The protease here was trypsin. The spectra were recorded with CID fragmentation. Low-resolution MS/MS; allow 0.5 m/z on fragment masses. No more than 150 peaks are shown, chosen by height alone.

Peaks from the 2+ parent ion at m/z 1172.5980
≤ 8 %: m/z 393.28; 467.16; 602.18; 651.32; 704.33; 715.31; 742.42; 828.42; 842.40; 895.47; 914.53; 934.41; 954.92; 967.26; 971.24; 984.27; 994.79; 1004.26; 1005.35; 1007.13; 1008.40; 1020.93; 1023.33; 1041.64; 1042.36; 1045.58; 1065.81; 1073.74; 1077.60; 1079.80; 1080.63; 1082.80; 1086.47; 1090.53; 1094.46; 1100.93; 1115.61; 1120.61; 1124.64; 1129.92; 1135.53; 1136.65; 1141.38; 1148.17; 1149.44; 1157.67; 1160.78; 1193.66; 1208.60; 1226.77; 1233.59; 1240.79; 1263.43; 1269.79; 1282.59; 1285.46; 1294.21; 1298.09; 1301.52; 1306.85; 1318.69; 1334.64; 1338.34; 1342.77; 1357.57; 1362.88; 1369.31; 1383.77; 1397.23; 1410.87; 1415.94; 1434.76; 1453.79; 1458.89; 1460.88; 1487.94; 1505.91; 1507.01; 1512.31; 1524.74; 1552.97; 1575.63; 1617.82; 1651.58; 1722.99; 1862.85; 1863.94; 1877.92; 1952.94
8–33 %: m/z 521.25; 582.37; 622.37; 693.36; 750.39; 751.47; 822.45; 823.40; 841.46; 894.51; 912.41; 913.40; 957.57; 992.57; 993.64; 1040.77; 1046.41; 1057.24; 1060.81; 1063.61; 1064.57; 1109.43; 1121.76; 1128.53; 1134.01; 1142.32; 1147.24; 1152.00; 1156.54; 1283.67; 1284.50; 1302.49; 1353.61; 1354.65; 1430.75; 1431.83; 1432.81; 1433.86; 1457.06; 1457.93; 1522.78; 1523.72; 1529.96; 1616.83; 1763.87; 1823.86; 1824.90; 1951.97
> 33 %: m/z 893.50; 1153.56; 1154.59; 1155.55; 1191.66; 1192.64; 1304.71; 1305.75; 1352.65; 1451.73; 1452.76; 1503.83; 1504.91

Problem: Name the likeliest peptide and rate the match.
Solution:
1) [-17.0265]-QLLEDC[+57.0215]VAQIQAVAEATGAVFK, 0.99

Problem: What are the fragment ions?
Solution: 1153.56: b10; 893.50: y9; 1154.59: b10 isotope; 1191.66: y12; 1451.73: b13; 1503.83: y15; 1352.65: b12; 1452.76: b13 isotope; 1304.71: y13; 1192.64: y12 isotope; 1504.91: y15 isotope; 1305.75: y13 isotope; 894.51: y9 isotope; 822.45: y8; 1432.81: y14; 992.57: y10; 1063.61: y11; 912.41: b8; 1353.61: b12 isotope; 1433.86: y14 isotope; 1064.57: y11 isotope; 1523.72: b14 isotope; 913.40: b8 isotope; 1522.78: b14; 841.46: b7; 993.64: y10 isotope; 693.36: y7; 622.37: y6; 1951.97: b19; 1823.86: b17; 521.25: y5; 1824.90: b17 isotope; 1060.81: y20^2; 582.37: b5; 742.42: b6; 1877.92: y18; 1952.94: b19 isotope; 1722.99: b16; 1135.53: b10-H2O; 1045.58: y11-H2O; 1334.64: b12-H2O; 393.28: y3; 842.40: b7 isotope; 1862.85: b18-H2O

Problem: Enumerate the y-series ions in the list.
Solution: y3, y5, y6, y7, y8, y9, y10, y11, y12, y13, y14, y15, y18 and y20.